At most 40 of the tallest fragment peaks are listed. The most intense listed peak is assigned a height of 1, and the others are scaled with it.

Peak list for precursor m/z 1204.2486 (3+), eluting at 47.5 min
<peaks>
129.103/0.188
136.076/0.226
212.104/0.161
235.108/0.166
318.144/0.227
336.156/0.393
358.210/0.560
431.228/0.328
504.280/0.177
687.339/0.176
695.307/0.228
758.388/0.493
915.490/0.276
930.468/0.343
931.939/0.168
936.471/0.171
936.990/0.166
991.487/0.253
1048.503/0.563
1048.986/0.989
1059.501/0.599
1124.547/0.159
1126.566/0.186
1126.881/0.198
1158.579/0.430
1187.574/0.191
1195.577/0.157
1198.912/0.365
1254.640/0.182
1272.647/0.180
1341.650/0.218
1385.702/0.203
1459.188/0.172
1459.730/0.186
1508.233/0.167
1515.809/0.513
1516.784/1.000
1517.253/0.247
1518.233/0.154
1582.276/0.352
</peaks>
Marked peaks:
- 358.210: y3
- 687.339: y6
- 758.388: y7
- 930.468: y9
- 1059.501: y10
- 1158.579: y11
- 1515.809: y14
- 235.108: b2
- 336.156: b3
- 695.307: b6
- 1048.503: b17^2
- 129.103: y1-H2O
- 1254.640: y12-NH3
- 318.144: b3-H2O
- 431.228: b4-H2O
- 212.104: int(NP)
- 136.076: immonium Y
Likeliest peptide: YATLMDFFDEKQSYKLDPFLVEATATNNPNK 0.90
Mods: none; Formula: C164H244N38O52S; Source protein: Cytochrome c assembly protein (Celly_3147, F0RE09); Protein's organism: Cellulophaga lytica; Neutral mass: 3609.724 Da

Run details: Organisms in this study: Cellulophaga lytica and Pseudosulfitobacter pseudonitzschiae. Experimental condition: material: cells from agar colonies; medium: RMAR agar (1.2% agar). Digestion protease: trypsin. Fragmentation by HCD; spectra measured on Orbitrap Exploris 480.